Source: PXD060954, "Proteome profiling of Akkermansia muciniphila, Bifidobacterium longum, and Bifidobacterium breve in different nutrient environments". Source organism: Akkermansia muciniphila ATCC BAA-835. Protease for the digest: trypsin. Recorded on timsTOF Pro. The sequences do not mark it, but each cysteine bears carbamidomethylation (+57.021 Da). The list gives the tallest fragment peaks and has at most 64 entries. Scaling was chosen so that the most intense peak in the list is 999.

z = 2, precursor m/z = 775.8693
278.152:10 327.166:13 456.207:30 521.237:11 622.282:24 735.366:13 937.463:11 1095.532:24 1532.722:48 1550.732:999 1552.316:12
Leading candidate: PGTAEGTTTITQDMK [good, 90%]
Modifications: none
Theoretical neutral mass: 1549.7294 Da
Matched intensity: 95%
Cleavages seen: 7 of 14
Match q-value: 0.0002
Organism: Akkermansia muciniphila
Measured neutral mass: 1549.724 Da
Cleavage: one end was not made by the enzyme
Order taken from the database: P1-A4, G6-T7, Q12-D13, M14-K15
Peaks accounted for: 278.152 = y2, 327.166 = b4, 456.207 = b5, 521.237 = y4, 622.282 = y5, 735.366 = y6, 937.463 = y8, 1095.532 = y10, 1550.732 = precursor